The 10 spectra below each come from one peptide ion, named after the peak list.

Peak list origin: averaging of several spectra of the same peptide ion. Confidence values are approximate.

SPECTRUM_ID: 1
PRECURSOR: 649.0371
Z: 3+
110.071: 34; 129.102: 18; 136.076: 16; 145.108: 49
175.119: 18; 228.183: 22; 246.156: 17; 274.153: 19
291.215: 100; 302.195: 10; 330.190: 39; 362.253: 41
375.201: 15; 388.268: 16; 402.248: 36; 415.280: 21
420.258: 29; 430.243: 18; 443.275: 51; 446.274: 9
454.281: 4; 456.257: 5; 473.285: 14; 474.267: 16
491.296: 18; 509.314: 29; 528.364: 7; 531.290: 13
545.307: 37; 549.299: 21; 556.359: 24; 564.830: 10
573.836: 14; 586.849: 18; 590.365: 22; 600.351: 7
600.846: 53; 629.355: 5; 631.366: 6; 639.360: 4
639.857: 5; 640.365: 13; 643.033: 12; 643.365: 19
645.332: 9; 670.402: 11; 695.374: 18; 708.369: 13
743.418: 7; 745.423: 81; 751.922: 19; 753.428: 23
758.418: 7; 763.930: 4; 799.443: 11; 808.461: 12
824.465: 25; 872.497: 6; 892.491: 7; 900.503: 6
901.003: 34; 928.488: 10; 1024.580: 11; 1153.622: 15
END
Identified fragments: 291.215 is y1; 420.258 is y2; 549.299 is y3; 745.423 is y5; 509.314 is y6^2; 573.836 is y7^2; 695.374 is y9^2; 751.922 is y10^2; 808.461 is y11^2; 872.497 is y12^2; 330.190 is b2; 443.275 is b3; 556.359 is b4; 670.402 is b5; 799.443 is b6; 928.488 is b7; 600.846 is b8^2; 402.248 is y2-H2O; 531.290 is y3-H2O; 564.830 is y7-H2O^2; 629.355 is y8-H2O^2; 640.365 is b9-H2O^2; 302.195 is a2; 415.280 is a3; 528.364 is a4; 900.503 is a7; 643.033 is precursor-H2O^3; 643.365 is precursor-NH3^3; 645.332 is internal NEEK(+144.10); 145.108 is tag ion
Top hit: (+144.10)-GQLINEEK(+144.10)PVEEK(+144.10)
Confidence: 99%
Not ruled out: nothing close
Molecular formula: C77[13C]9H145N20[15N]3O27 | Bonds covered: 11 of 12

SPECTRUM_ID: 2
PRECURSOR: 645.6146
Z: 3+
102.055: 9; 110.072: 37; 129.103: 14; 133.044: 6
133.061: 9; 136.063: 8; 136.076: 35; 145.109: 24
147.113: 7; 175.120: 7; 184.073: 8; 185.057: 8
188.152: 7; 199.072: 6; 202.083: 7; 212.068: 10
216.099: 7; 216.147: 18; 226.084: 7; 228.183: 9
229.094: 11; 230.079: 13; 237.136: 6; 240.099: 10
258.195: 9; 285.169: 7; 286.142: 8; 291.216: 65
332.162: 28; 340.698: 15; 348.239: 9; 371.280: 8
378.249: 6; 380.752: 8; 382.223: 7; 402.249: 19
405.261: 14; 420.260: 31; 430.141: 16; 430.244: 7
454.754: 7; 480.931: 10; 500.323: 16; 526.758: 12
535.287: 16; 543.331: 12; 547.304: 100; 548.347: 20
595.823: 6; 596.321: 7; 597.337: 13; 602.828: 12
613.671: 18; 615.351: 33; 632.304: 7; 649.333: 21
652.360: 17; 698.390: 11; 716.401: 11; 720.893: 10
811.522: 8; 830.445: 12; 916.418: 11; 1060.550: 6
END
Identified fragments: 291.216 is y1; 420.260 is y2; 535.287 is y3; 649.333 is y4; 258.195 is b1; 371.280 is b2; 500.323 is b3; 615.351 is b4; 716.401 is b5; 830.445 is b6; 402.249 is y2-H2O; 632.304 is y4-NH3; 597.337 is b4-H2O; 698.390 is b5-H2O; 102.055 is imm(E); 133.044 is imm(C(cam)); 145.109 is tag ion
Top hit: (+144.10)-ILEDTNC(+57.02)S(+79.97)ENDEK(+144.10)
Confidence: 98%
Not ruled out: nothing close
Molecular formula: C69[13C]6H124N19[15N]2O34PS | Bonds covered: 10 of 12

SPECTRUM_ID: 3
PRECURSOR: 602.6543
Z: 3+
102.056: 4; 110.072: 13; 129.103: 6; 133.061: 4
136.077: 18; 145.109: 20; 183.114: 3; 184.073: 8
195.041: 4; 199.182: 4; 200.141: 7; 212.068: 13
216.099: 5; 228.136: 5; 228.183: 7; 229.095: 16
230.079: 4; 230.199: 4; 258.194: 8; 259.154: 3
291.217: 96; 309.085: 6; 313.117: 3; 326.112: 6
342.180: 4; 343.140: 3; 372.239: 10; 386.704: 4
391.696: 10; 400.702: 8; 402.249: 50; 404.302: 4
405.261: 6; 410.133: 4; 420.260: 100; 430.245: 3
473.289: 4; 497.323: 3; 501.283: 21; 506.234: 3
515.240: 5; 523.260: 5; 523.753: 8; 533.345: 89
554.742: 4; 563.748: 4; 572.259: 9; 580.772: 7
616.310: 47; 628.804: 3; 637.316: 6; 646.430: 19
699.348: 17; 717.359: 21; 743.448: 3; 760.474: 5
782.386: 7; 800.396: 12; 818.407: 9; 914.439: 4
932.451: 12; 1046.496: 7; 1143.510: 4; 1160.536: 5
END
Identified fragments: 291.217 is y1; 420.260 is y2; 533.345 is y3; 646.430 is y4; 760.474 is y5; 258.194 is b1; 372.239 is b2; 501.283 is b3; 616.310 is b4; 717.359 is b5; 818.407 is b6; 932.451 is b7; 1046.496 is b8; 1160.536 is b9; 402.249 is y2-H2O; 743.448 is y5-NH3; 699.348 is b5-H2O; 800.396 is b6-H2O; 914.439 is b7-H2O; 1143.510 is b9-NH3; 230.199 is a1; 473.289 is a3; 200.141 is internal NL-CO; 216.099 is internal TN; 228.136 is internal NL; 229.095 is internal NN; 342.180 is internal NNL; 343.140 is internal NNN; 102.056 is imm(E); 145.109 is tag ion
Top hit: (+144.10)-LNEDTTNNNLIEK(+144.10)
Confidence: 99%
Not ruled out: nothing close
Molecular formula: C70[13C]6H128N20[15N]2O28 | Bonds covered: 12 of 12

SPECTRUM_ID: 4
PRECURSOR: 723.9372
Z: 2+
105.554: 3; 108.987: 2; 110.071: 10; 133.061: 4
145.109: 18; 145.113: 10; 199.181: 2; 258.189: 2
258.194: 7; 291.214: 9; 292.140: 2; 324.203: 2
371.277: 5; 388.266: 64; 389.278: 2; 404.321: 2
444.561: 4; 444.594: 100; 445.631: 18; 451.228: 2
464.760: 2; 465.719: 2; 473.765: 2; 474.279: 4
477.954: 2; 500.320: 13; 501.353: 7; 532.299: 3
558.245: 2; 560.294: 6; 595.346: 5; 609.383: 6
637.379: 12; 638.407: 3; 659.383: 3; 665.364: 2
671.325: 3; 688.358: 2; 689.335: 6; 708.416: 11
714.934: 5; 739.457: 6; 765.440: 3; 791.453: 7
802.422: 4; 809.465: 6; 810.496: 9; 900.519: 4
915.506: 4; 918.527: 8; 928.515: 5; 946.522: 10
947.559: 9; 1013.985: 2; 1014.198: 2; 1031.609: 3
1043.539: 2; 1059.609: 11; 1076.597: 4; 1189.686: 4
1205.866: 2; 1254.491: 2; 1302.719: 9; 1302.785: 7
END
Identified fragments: 291.214 is y1; 388.266 is y2; 501.353 is y3; 638.407 is y4; 739.457 is y5; 810.496 is y6; 947.559 is y7; 474.279 is y7^2; 1076.597 is y8; 1189.686 is y9; 595.346 is y9^2; 258.194 is b1; 371.277 is b2; 500.320 is b3; 637.379 is b4; 708.416 is b5; 809.465 is b6; 946.522 is b7; 473.765 is b7^2; 1059.609 is b8; 791.453 is b6-H2O; 928.515 is b7-H2O; 464.760 is b7-H2O^2; 609.383 is a4; 918.527 is a7; 1031.609 is a8; 714.934 is precursor-H2O^2; 451.228 is internal IEHA; 110.071 is imm(H); 145.109 is tag ion
Top hit: (+144.10)-LIEHATHLPK(+144.10)
Confidence: 99%
Not ruled out: nothing close
Molecular formula: C61[13C]6H111N17[15N]2O16 | Bonds covered: 9 of 9

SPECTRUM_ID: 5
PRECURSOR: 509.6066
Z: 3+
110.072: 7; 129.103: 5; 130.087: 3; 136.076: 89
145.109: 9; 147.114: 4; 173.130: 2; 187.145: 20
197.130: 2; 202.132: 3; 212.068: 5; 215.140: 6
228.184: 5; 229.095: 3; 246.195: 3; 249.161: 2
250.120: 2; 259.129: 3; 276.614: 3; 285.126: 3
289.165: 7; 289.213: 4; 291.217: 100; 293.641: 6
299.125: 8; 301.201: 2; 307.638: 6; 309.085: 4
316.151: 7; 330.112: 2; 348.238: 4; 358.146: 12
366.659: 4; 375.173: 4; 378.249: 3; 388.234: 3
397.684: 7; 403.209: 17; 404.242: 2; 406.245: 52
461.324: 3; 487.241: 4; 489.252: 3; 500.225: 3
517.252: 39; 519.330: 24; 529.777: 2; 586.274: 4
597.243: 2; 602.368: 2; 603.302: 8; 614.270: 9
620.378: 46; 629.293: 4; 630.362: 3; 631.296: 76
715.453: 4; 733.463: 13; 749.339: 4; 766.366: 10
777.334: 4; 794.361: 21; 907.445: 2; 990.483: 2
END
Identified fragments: 291.217 is y1; 406.245 is y2; 519.330 is y3; 620.378 is y4; 733.463 is y5; 202.132 is b1; 289.165 is b2; 403.209 is b3; 517.252 is b4; 631.296 is b5; 794.361 is b6; 907.445 is b7; 388.234 is y2-H2O; 602.368 is y4-H2O; 715.453 is y5-H2O; 500.225 is b4-NH3; 614.270 is b5-NH3; 777.334 is b6-NH3; 990.483 is b8-H2O; 489.252 is a4; 603.302 is a5; 766.366 is a6; 187.145 is internal LT-CO; 197.130 is internal LT-H2O; 215.140 is internal LT; 229.095 is internal NN; 136.076 is imm(Y); 145.109 is tag ion
Top hit: (+144.10)-GSNNNYLTIDK(+144.10)
Confidence: 99%
Not ruled out: nothing close
Molecular formula: C60[13C]6H107N17[15N]2O22 | Bonds covered: 10 of 10

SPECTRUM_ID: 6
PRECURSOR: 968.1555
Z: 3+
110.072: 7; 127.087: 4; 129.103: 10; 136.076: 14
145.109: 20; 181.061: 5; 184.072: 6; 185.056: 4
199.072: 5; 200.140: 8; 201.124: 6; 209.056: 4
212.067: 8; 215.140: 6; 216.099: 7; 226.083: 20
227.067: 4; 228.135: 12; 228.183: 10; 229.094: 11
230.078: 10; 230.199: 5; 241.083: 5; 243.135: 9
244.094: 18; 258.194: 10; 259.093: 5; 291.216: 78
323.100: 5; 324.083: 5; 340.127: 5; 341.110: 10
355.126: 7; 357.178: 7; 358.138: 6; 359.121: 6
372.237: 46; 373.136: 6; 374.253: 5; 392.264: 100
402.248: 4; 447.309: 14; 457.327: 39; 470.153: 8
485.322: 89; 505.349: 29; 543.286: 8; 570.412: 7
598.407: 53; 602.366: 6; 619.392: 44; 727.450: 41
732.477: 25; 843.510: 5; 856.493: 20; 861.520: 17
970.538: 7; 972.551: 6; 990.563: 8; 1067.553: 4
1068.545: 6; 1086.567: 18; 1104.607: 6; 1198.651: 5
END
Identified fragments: 291.216 is y1; 392.264 is y2; 505.349 is y3; 619.392 is y4; 732.477 is y5; 861.520 is y6; 990.563 is y7; 1104.607 is y8; 258.194 is b1; 372.237 is b2; 485.322 is b3; 598.407 is b4; 727.450 is b5; 856.493 is b6; 970.538 is b7; 1198.651 is b9; 374.253 is y2-H2O; 602.366 is y4-NH3; 843.510 is y6-H2O; 972.551 is y7-H2O; 1067.553 is b8-H2O; 1068.545 is b8-NH3; 230.199 is a1; 457.327 is a3; 570.412 is a4; 200.140 is internal NI-CO; 215.140 is internal IT; 216.099 is internal EN-CO; 226.083 is internal EN-H2O; 228.135 is internal NI; 229.094 is internal NN; 230.078 is internal ND; 241.083 is internal EE-H2O; 243.135 is internal LE; 244.094 is internal EN; 259.093 is internal EE; 340.127 is internal NEN-H2O; 341.110 is internal END-H2O; 355.126 is internal EEN-H2O; 357.178 is internal LEN; 358.138 is internal NEN; 359.121 is internal END; 373.136 is internal EEN; 145.109 is tag ion
Top hit: (+144.10)-LNILEENDLENENNNEELNITK(+144.10)
Confidence: 99%
Not ruled out: nothing close
Molecular formula: C116[13C]6H200N32[15N]2O47 | Bonds covered: 16 of 21

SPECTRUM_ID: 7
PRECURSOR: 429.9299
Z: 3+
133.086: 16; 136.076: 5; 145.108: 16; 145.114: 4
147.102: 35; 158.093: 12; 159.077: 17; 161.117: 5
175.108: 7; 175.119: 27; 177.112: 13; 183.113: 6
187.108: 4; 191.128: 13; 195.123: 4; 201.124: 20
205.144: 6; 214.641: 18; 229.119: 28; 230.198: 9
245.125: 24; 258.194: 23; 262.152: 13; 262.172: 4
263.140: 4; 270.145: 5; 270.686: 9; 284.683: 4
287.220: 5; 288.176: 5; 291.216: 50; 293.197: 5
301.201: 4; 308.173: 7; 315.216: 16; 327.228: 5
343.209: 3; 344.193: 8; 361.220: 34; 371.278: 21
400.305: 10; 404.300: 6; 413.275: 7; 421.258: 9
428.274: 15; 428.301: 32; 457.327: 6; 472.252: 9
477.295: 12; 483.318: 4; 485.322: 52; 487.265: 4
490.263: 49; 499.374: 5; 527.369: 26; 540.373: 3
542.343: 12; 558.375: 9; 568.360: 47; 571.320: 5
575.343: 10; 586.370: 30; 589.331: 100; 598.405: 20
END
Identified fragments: 175.119 is y1; 262.152 is y2; 361.220 is y3; 490.263 is y4; 589.331 is y5; 258.194 is b1; 371.278 is b2; 485.322 is b3; 586.370 is b4; 158.093 is y1-NH3; 245.125 is y2-NH3; 343.209 is y3-H2O; 344.193 is y3-NH3; 472.252 is y4-H2O; 571.320 is y5-H2O; 568.360 is b4-H2O; 230.198 is a1; 457.327 is a3; 558.375 is a4; 187.108 is internal VS; 201.124 is internal VE-CO; 229.119 is internal VE; 145.108 is tag ion
Top hit: (+144.10)-LLNTIVEVSR
Confidence: 99%
Not ruled out: nothing close
Molecular formula: C54[13C]3H102N15[15N]O17 | Bonds covered: 9 of 9

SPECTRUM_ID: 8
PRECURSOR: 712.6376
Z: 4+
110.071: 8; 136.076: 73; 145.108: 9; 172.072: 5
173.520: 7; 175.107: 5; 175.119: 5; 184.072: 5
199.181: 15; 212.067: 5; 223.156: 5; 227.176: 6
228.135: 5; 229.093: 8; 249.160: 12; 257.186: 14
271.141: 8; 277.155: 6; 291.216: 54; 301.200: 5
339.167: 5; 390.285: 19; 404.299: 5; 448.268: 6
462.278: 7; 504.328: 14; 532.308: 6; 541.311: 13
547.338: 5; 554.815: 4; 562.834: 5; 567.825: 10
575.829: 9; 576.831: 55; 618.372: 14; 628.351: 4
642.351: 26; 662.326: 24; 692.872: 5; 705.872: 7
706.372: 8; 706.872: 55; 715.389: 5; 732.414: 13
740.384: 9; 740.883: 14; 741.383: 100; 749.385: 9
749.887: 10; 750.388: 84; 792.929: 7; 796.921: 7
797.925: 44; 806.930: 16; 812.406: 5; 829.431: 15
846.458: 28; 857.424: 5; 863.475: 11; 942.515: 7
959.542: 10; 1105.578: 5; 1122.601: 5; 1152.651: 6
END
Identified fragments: 291.216 is y1; 390.285 is y2; 504.328 is y3; 618.372 is y4; 732.414 is y5; 846.458 is y6; 959.542 is y7; 1122.601 is y8; 462.278 is b5^2; 541.311 is b7^2; 1152.651 is b8; 576.831 is b8^2; 642.351 is b9^2; 706.872 is b10^2; 750.388 is b11^2; 806.930 is b12^2; 863.475 is b13^2; 715.389 is y5-NH3; 829.431 is y6-NH3; 942.515 is y7-NH3; 1105.578 is y8-NH3; 532.308 is b7-H2O^2; 567.825 is b8-H2O^2; 741.383 is b11-H2O^2; 797.925 is b12-H2O^2; 199.181 is internal LL-CO; 227.176 is internal LL; 228.135 is internal LN; 229.093 is internal NN; 249.160 is internal LY-CO; 277.155 is internal LY; 136.076 is imm(Y); 145.108 is tag ion
Top hit: (+144.10)-IYK(+144.10)TEGTAMESLLYLNNNNVK(+144.10)
Confidence: 99%
Not ruled out: nothing close
Molecular formula: C118[13C]9H207N30[15N]3O38S | Bonds covered: 15 of 20 | Protein: Merozoite surface protein P92 (PF92, Q8ID66) | Protein positions: 656-676

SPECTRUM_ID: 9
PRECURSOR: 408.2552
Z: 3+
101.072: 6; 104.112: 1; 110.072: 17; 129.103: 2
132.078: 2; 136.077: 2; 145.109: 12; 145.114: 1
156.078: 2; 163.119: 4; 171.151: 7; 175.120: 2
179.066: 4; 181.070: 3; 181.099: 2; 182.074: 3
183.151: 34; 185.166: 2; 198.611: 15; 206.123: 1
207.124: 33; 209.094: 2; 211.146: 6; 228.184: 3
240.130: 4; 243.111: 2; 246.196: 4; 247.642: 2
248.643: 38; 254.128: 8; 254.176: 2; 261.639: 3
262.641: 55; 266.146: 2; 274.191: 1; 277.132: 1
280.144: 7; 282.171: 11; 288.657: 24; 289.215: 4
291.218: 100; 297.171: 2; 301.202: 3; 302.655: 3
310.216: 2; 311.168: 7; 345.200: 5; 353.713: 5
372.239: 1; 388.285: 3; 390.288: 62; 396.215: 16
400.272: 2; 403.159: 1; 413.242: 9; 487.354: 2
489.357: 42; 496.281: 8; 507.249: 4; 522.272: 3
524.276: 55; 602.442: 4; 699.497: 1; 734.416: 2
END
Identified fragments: 291.218 is y1; 390.288 is y2; 489.357 is y3; 602.442 is y4; 699.497 is y5; 282.171 is b1; 396.215 is b2; 198.611 is b2^2; 524.276 is b3; 262.641 is b3^2; 311.168 is b4^2; 734.416 is b5; 274.191 is y1-NH3; 507.249 is b3-NH3; 254.128 is b3-NH3^2; 302.655 is b4-NH3^2; 254.176 is a1; 496.281 is a3; 183.151 is internal PI-CO; 211.146 is internal PI; 243.111 is internal NQ; 310.216 is internal PIV; 101.072 is imm(Q); 110.072 is imm(H); 145.109 is tag ion
Top hit: (+144.10)-HNQPIVVK(+144.10)
Confidence: 99%
Not ruled out: nothing close
Molecular formula: C50[13C]6H95N15[15N]2O13 | Bonds covered: 7 of 7

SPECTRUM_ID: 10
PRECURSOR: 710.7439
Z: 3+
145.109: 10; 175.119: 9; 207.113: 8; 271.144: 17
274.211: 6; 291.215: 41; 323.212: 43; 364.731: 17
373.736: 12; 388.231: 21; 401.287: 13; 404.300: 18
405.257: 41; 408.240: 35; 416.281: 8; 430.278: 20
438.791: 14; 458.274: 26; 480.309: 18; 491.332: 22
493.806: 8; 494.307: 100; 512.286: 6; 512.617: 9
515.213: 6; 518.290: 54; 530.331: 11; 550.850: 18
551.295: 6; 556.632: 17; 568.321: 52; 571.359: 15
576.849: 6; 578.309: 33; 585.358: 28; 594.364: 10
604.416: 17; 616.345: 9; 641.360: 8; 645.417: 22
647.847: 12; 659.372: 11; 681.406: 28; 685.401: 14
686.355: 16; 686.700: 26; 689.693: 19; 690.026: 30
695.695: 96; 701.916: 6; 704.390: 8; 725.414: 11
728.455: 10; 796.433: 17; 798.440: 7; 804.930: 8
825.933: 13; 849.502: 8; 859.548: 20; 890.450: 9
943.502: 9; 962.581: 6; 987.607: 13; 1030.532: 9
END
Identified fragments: 291.215 is y1; 405.257 is y2; 568.321 is y3; 681.406 is y4; 796.433 is y5; 943.502 is y6; 1030.532 is y7; 645.417 is b3; 323.212 is b3^2; 373.736 is b4^2; 859.548 is b5; 430.278 is b5^2; 987.607 is b6; 494.307 is b6^2; 550.850 is b7^2; 594.364 is b8^2; 725.414 is b10^2; 388.231 is y2-NH3; 551.295 is y3-NH3; 728.455 is b4-H2O; 364.731 is b4-H2O^2; 585.358 is b8-H2O^2; 145.109 is tag ion
Top hit: (+144.10)-LK(+144.10)DTLQLSFDLYNK(+144.10)
Confidence: 99%
Not ruled out: nothing close
Molecular formula: C90[13C]9H160N21[15N]3O27 | Bonds covered: 11 of 13 | Protein: Merozoite surface protein 1 (MSP1, Q8I0U8) | Protein positions: 1047-1060

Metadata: Organism: Plasmodium falciparum. Spectra were acquired by HCD fragmentation.